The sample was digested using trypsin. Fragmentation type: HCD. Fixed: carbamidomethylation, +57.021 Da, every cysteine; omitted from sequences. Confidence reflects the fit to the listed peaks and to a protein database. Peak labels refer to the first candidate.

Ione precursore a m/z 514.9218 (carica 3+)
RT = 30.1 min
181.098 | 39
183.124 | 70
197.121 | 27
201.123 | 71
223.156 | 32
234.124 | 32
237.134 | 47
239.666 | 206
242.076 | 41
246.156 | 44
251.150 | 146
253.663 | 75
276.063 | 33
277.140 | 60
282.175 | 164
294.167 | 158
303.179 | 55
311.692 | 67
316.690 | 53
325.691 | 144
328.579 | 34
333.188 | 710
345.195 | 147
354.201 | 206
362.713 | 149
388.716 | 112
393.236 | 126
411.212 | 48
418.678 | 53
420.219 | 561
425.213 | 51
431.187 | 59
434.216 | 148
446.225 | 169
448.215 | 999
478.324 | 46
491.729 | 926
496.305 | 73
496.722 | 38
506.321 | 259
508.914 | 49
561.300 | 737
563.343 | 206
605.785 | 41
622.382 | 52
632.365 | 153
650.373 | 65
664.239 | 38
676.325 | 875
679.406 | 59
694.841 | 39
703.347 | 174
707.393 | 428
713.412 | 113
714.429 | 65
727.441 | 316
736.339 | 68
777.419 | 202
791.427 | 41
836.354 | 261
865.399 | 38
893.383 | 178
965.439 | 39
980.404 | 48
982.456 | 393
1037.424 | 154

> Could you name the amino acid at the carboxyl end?
Residue: arginine (R).

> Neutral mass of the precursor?
1541.744 Da, i.e. (m/z − 1.00728) × 3.

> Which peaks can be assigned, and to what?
{"b3 2+": 197.121, "y2": 246.156, "b4 2+": 253.663, "internal CN(+0.98)": 276.063, "b2-NH3": 277.140, "b5 2+": 282.175, "b2": 294.167, "b6 2+": 325.691, "y3": 333.188, "b7-H2O 2+": 345.195, "b7 2+": 354.201, "b3": 393.236, "y7 2+": 418.678, "b8-H2O 2+": 425.213, "y4-NH3": 431.187, "b8 2+": 434.216, "y4": 448.215, "a4": 478.324, "b9 2+": 491.729, "b4": 506.321, "prec-H2O 3+": 508.914, "y5": 561.300, "b5": 563.343, "b11 2+": 605.785, "a6": 622.382, "b6-H2O": 632.365, "b6": 650.373, "y6": 676.325, "y13-NH3 2+": 694.841, "y13 2+": 703.347, "b7": 707.393, "y7": 836.354, "y8": 893.383, "y9": 980.404, "b9": 982.456, "y10": 1037.424}

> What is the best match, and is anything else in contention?
HRVIGSGCN(+0.98)LDSAR, 0.99

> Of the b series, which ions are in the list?
b2, b3, b4, b5, b6, b7, b8, b9 and b11.